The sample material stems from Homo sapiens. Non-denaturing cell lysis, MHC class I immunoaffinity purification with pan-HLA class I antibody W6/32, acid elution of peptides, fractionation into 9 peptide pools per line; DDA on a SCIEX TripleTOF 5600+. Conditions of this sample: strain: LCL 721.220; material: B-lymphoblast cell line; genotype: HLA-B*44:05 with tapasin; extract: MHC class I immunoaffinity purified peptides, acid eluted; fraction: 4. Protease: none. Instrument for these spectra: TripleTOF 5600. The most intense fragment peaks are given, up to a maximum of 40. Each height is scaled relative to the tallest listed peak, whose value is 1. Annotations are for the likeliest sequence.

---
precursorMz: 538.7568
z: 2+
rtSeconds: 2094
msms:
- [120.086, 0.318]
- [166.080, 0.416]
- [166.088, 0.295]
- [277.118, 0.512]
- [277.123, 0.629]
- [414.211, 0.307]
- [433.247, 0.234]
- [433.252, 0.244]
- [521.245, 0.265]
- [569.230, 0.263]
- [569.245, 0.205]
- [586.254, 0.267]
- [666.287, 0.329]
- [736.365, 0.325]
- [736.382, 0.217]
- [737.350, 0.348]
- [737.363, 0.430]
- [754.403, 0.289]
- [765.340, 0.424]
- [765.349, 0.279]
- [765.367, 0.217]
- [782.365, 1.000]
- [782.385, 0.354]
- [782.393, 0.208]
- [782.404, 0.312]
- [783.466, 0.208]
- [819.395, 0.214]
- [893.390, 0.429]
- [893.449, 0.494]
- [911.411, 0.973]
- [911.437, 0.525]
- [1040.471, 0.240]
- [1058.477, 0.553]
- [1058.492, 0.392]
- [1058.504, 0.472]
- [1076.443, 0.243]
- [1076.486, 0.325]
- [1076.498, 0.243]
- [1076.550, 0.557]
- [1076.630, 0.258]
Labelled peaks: y1 = 166.09, y2-H2O = 277.12, b3 = 414.21, b5-NH3 = 569.23, b5 = 586.25, b6-NH3 = 666.29, b7-NH3 = 765.35, b7 = 782.39, y7 = 819.40, b8 = 911.41, parent = 1076.50
Match: QERDGPVEF 99%
Modifications: none | Chemical formula: C46H69N13O17 | Error: +5.2 ppm | Backbone bonds with an ion: 5 of 8 | Protein's organism: Homo sapiens | Measured neutral mass: 1075.499 Da | Order taken from the database: Q1-E2, D4-G5, P6-V7